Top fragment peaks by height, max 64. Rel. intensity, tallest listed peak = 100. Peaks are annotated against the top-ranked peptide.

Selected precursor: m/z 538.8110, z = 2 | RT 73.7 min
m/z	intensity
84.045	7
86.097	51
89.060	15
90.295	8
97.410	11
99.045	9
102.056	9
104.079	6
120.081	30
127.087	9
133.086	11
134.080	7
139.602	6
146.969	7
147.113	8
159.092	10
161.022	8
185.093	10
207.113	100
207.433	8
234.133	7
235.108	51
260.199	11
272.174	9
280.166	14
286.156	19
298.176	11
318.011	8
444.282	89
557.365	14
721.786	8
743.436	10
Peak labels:
  147.113 y1
  260.199 y2
  444.282 y4
  557.365 y5
  743.436 y6
  235.108 b2
  207.113 a2
  185.093 internal PS
  280.166 internal IPS-H2O
  286.156 internal VW
  298.176 internal IPS
  86.097 imm(L/I)
  120.081 imm(F)
  159.092 imm(W)
Call: SFVWIPSIK (very high)
Modifications: none
Mass error: +0.8 ppm
Share of listed intensity explained: 74%
Cleavages seen: 6 of 8

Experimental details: Digestion of the proteins employed trypsin. The peptide ions were fragmented by HCD; the mass spectrometer was Q Exactive.